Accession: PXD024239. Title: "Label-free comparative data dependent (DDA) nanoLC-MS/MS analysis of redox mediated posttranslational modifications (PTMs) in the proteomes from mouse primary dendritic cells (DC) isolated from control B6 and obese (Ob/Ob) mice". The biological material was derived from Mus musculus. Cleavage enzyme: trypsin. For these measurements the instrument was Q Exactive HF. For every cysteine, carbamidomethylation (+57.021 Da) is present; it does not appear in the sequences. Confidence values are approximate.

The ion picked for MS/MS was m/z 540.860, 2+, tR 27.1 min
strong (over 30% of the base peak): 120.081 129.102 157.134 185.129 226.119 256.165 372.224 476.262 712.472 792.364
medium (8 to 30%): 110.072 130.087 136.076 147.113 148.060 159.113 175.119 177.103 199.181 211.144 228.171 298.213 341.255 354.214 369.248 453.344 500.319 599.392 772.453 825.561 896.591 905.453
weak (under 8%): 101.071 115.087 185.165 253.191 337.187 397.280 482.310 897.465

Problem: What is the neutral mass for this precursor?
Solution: First m/z − 1.00728, then × 2: 1079.705 Da.

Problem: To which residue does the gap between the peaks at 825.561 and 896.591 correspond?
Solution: Difference 71.030, in line with alanine (A) (residue mass 71.037).

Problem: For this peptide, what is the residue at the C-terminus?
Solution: That is lysine (K).

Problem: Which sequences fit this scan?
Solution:
#1 IAALLVKPQK | 99%

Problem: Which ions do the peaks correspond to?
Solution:
372.224	y3
185.129	b2
157.134	a2
256.165	b3
129.102	y1-H2O
712.472	y6
226.119	internal PQ
599.392	y5
500.319	y4
298.213	internal ALL
369.248	b4
896.591	y8
825.561	y7
147.113	y1
130.087	y1-NH3
341.255	a4
228.171	a3
354.214	y3-H2O
482.310	y4-H2O
101.071	imm Q
397.280	internal ALLV

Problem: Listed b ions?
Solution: b2, b3 and b4.

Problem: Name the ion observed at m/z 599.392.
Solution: m/z 599.392 is identified as y5, representing the last 5 residues (VKPQK), charge 1+.

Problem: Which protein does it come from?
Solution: Dedicator of cytokinesis protein 8 (Dock8, Q8C147), residues 1032 to 1041.